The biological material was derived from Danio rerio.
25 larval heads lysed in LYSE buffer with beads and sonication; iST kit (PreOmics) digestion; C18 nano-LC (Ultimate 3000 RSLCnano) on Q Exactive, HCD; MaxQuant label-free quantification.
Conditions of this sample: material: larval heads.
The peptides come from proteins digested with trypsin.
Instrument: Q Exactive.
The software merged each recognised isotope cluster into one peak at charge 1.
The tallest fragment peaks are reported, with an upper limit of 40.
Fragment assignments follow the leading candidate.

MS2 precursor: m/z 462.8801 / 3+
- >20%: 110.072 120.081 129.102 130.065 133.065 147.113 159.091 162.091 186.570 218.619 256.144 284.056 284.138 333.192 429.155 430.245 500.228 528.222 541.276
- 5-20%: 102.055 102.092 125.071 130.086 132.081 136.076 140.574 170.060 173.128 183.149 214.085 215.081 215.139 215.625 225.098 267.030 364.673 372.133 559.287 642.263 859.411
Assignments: 147.113 y1 +K; 333.192 y2 +W; 430.245 y3 +P; 215.625 y3++; 559.287 y4 +E; 859.411 y6 +NW; 225.098 b2 +HS; 372.133 b3 +M(+15.99); 186.570 b3++; 429.155 b4 +G; 215.081 b4++; 528.222 b5 +V; 642.263 b6 +N; 129.102 y1-H2O; 130.086 y1-NH3; 541.276 y4-H2O; 364.673 y5-NH3++; 500.228 a5; 256.144 internal PW-CO; 284.138 internal PW; 102.055 imm E; 110.072 imm H; 159.091 imm W
Possible sequences: {"HSM(+15.99)GVNWEPWK": 0.99}
Modified residues: oxidation on M3
Molecular formula: C63H87N17O17S
Monoisotopic mass: 1385.6187 Da
Share of listed intensity explained: 67%
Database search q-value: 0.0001
Source protein: Tenascin N (tnn, F1QSR3)
Protein positions: 977-987